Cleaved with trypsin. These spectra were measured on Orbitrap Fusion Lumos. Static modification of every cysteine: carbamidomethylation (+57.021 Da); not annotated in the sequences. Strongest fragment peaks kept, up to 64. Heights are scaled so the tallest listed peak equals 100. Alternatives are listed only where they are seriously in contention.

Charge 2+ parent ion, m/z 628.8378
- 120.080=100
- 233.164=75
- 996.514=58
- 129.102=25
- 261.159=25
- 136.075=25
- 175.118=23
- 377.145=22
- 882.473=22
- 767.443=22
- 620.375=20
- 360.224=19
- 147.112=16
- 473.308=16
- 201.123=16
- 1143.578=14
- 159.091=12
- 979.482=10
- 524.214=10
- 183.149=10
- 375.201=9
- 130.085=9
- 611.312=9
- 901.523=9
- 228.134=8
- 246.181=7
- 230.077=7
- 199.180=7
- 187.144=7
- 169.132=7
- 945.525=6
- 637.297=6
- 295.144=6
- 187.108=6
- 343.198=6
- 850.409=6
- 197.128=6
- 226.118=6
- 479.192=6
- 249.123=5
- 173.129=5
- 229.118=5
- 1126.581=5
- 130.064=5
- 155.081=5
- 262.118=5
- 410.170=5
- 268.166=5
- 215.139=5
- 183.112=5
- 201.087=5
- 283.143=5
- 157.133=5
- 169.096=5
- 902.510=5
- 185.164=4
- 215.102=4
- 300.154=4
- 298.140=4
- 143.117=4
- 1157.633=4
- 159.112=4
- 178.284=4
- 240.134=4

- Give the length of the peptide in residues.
  A total of 10 residues.

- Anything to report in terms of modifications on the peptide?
  No reportable modification.

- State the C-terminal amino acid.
  Lysine [K].

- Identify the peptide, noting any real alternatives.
  LFNDFFLNVK
Reliability: very strong, 99%

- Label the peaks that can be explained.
  - y1, 147.112
- y2, 246.181
- y3, 360.224
- y4, 473.308
- y5, 620.375
- y6, 767.443
- y7, 882.473
- y8, 996.514
- y9, 1143.578
- b2, 261.159
- b3, 375.201
- b5, 637.297
- y1-H2O, 129.102
- y1-NH3, 130.085
- y3-NH3, 343.198
- y8-NH3, 979.482
- a2, 233.164
- LN internal, 228.134
- ND internal, 230.077
- FN internal, 262.118
- FF internal, 295.144
- FND internal, 377.145
- DFF internal, 410.170
- FNDF internal, 524.214
- F immonium, 120.080

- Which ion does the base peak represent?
  The ion at m/z 120.080 is F immonium, corresponding to the immonium ion of phenylalanine.